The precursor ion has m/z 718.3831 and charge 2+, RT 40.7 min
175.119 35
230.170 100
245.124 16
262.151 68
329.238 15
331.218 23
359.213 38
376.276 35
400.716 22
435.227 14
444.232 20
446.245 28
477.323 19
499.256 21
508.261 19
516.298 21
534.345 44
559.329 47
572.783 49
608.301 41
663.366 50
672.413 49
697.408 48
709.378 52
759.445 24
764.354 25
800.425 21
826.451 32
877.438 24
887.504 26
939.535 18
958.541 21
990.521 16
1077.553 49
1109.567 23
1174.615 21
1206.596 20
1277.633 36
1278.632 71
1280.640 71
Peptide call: [TMT6plex]-ESLLSQASESR - 0.99
Modified residues: a TMT 6/10/11-plex tag on the N-terminus; Molecular formula: C56[13C]4H103N16[15N]O23; Calculated mass: 1434.7517 Da; Intensity explained: 48%; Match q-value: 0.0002; Protein match: Microtubule-associated protein futsch (futsch, Q9W596); Residues: 4728-4738; Protein's organism: Drosophila melanogaster; Neutral mass: 1434.752 Da; Stretches of unproven order: S8-E9
Assigned peaks: 175.12 y1, 230.17 whole tag, 245.12 y2-NH3, 262.15 y2, 331.22 a1, 359.21 b1, 446.25 b2, 559.33 b3, 672.41 b4, 709.38 parent-H2O++, 759.45 b5, 764.35 y7, 877.44 y8, 887.50 b6, 958.54 b7, 990.52 y9, 1077.55 y10, 1174.62 b9

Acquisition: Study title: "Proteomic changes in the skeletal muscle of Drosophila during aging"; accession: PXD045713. The material is from Drosophila melanogaster. Sample conditions: run type: fraction series; strain: w1118; material: thorax (skeletal muscle), male; mixed conditions: age 1 week and 8 weeks; fraction: 13. The peptides result from digestion with trypsin. Measured on Orbitrap Fusion (HCD).